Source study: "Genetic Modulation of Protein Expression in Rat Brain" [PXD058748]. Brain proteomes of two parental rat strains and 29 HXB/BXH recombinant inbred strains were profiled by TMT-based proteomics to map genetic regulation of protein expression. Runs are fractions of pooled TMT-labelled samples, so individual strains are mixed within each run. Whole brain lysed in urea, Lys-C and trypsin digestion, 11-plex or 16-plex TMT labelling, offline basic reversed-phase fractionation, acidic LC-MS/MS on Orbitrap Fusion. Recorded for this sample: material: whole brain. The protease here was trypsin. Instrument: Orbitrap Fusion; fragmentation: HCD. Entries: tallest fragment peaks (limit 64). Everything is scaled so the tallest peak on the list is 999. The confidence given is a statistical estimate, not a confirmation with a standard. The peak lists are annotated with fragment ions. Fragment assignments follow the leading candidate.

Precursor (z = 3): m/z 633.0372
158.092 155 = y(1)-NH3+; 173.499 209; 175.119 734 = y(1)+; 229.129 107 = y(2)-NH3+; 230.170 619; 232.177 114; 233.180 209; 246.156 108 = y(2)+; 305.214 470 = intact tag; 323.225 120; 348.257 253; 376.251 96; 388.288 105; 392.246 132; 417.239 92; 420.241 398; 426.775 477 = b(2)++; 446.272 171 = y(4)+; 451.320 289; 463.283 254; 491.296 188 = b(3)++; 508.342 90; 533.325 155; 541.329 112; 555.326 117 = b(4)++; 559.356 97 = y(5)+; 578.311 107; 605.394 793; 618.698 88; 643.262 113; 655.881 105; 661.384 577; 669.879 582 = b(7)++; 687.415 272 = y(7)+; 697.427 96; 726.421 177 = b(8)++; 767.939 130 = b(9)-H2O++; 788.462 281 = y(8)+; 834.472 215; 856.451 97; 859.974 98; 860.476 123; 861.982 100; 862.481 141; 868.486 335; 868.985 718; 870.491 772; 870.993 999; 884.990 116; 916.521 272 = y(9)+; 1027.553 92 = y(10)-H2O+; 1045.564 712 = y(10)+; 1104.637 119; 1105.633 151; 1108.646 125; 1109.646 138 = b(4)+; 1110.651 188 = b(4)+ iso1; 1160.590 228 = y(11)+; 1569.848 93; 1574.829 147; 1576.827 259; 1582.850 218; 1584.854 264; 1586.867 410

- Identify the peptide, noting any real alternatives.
  * (+304.21)-K(+304.21)DEQTGAITVAR [0.99]

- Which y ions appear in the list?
  y1, y2, y4, y5, y7, y8, y9, y10 and y11.

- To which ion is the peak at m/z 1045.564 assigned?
  The peak at m/z 1045.564 is the ion y(10)+, which here means the last 10 residues (EQTGAITVAR), charge 1+.